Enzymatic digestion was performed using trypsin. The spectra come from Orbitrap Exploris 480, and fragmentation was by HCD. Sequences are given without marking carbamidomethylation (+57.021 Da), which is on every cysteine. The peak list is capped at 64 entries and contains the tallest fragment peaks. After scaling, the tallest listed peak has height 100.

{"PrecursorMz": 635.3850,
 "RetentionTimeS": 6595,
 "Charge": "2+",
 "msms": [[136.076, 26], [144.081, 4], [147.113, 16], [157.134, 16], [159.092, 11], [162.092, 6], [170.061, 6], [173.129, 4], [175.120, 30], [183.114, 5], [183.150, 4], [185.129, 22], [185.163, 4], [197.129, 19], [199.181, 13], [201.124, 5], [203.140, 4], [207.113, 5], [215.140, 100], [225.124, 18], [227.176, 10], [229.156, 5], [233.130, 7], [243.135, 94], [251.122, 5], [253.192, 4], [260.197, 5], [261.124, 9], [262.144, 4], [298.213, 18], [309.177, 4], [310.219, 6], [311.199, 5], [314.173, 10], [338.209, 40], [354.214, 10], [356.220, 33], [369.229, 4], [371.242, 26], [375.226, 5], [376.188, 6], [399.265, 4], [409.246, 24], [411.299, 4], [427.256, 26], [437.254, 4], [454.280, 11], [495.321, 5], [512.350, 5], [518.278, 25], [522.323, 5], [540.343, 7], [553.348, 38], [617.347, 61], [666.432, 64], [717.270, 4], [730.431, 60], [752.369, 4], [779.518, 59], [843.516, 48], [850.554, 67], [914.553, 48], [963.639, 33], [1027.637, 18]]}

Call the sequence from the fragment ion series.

A precursor at m/z 635.3850 with charge 2+ means a neutral mass of 1268.755 Da.

Starting from water plus a proton (19.018), the y series reads from the C-terminus:
y1 175.120: +156.102 = R
y3 371.242: +196.122 = a gap that may be P + V (this step gives no order)
y4 518.278: +147.036 = M(+15.99)
y5 617.347: +99.069 = V
y6 730.431: +113.084 = L/I
y7 843.516: +113.085 = L/I
y8 914.553: +71.037 = A
y9 1027.637: +113.084 = L/I
MH+ exceeds the last y ion by 242.13, corresponding to a gap that may be E + L/I, or K + N (this step gives no order)

b series, read from the N-terminus, beginning at a proton (1.007):
b2 243.135: +242.128 = a gap that may be E + L/I, or K + N (this step gives no order)
b3 356.220: +113.085 = L/I
b4 427.256: +71.036 = A
b5 540.343: +113.087 = L/I

Reading, N- to C-terminus: [242.128]LALLVM[Oxidation][196.122]R (unresolved stretches are given as masses). Any L could be I.

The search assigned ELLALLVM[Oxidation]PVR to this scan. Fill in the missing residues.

The gap of 242.128 is EL, calculated 242.127.
The gap of 196.122 is PV, calculated 196.121.
Peptide mass: 1268.753 Da (calculated).

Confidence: 0.99
Fragment annotation: 157.134 [internal LA-CO]; 175.120 [y1]; 185.129 [internal LA]; 197.129 [internal PV]; 199.181 [internal LL-CO]; 215.140 [a2]; 225.124 [b2-H2O]; 227.176 [internal LL]; 243.135 [b2]; 298.213 [internal LLA]; 309.177 [y5^2]; 338.209 [b3-H2O]; 354.214 [y3-NH3]; 356.220 [b3]; 371.242 [y3]; 399.265 [a4]; 409.246 [b4-H2O]; 411.299 [internal LLAL]; 427.256 [b4]; 454.280 [y4-CH4SO]; 512.350 [a5]; 518.278 [y4]; 540.343 [b5]; 553.348 [y5-CH4SO]; 617.347 [y5]; 666.432 [y6-CH4SO]; 730.431 [y6]; 779.518 [y7-CH4SO]; 843.516 [y7]; 850.554 [y8-CH4SO]; 914.553 [y8]; 963.639 [y9-CH4SO]; 1027.637 [y9]